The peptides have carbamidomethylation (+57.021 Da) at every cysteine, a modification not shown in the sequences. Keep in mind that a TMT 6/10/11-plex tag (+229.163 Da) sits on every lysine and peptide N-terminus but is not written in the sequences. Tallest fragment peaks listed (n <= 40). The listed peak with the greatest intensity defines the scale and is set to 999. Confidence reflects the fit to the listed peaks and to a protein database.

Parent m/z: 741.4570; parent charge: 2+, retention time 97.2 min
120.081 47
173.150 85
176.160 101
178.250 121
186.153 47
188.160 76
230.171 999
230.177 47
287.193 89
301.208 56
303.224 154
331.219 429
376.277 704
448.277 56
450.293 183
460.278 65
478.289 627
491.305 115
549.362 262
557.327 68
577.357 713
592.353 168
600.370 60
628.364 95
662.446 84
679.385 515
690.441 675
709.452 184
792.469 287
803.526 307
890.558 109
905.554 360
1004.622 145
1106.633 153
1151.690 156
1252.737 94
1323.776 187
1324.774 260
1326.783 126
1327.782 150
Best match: TFVLISTDK
P(correct): 0.99
Other candidates: none found
PTMs: only the fixed ones
Chemical formula: C63[13C]8H118N12[15N]2O19
Monoisotopic mass: 1480.8907 Da
Matched intensity: 79%
Organism: Desulfitobacterium hafniense
Residues the ladder does not order: none
Ions assigned:
| m/z | ion |
|---|---|
| 120.081 | immonium F |
| 230.171 | cleaved tag |
| 303.224 | a1 |
| 331.219 | b1 |
| 376.277 | y1 |
| 450.293 | a2 |
| 460.278 | b2-H2O |
| 478.289 | b2 |
| 491.305 | y2 |
| 549.362 | a3 |
| 577.357 | b3 |
| 592.353 | y3 |
| 662.446 | a4 |
| 679.385 | y4 |
| 690.441 | b4 |
| 792.469 | y5 |
| 803.526 | b5 |
| 890.558 | b6 |
| 905.554 | y6 |
| 1004.622 | y7 |
| 1106.633 | b8 |
| 1151.690 | y8 |

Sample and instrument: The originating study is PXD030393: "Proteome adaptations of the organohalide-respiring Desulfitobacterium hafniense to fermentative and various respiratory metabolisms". organism=Desulfitobacterium hafniense DCB-2. Sample details: strain: DCB-2; material: cells; extract: OFF-Gel peptide fraction; fraction: 06. The proteins were cleaved with trypsin. Measured on Orbitrap Fusion Lumos (HCD).